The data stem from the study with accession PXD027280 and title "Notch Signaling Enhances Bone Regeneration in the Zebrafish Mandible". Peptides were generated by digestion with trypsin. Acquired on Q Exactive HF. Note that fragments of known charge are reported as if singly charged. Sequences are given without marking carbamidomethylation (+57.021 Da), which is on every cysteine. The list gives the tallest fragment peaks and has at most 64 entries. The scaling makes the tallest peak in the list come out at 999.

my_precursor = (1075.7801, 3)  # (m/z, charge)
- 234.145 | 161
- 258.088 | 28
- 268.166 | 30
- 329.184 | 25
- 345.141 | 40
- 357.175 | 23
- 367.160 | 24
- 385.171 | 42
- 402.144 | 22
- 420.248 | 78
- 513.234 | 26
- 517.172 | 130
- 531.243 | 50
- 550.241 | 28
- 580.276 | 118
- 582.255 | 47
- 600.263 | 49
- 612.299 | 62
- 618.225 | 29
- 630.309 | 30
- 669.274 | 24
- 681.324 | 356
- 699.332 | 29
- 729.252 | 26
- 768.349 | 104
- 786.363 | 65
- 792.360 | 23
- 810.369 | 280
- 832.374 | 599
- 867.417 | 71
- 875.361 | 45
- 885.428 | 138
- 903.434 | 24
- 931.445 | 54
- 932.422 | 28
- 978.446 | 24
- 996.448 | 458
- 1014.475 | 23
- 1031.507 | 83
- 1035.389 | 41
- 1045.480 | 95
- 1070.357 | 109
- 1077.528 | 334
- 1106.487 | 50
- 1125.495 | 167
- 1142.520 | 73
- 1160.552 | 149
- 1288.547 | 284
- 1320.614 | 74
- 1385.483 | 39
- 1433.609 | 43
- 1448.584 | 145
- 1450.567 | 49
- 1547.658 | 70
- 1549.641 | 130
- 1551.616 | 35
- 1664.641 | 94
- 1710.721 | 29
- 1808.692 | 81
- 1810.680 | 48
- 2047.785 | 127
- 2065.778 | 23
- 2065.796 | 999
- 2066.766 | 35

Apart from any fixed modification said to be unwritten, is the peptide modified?
Modifications to report: none.

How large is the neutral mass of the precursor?
Computed: 3224.318 Da. Method: (m/z − 1.00728) × 3.

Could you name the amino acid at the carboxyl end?
Residue: lysine (K).

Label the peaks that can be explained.
m/z 234.145: y2
m/z 420.248: y4
m/z 580.276: y5
m/z 681.324: y6
m/z 810.369: y7
m/z 996.448: y8
m/z 1125.495: y9
m/z 1288.547: y10
m/z 1448.584: y11
m/z 1549.641: y12
m/z 1664.641: y13
m/z 1808.692: y15
m/z 2065.796: y17
m/z 630.309: b6
m/z 903.434: b9
m/z 1031.507: b10
m/z 1160.552: b11
m/z 792.360: y7-H2O
m/z 978.446: y8-H2O
m/z 2047.785: y17-H2O
m/z 268.166: b3-H2O
m/z 612.299: b6-H2O
m/z 699.332: b7-H2O
m/z 786.363: b8-H2O
m/z 885.428: b9-H2O
m/z 1014.475: b10-NH3
m/z 1142.520: b11-H2O
m/z 345.141: int SEQ
m/z 357.175: int VQE
m/z 402.144: int PCGS
m/z 517.172: int PCGSD

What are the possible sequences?
VSVSEQSSVQEPCGSDTCYEWETCSVSK, 0.99

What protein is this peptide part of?
Complement component C6 isoform X1 (c6.2, A0AC58I891), residues 821 to 848; the same sequence is also encoded elsewhere (other genes: 1).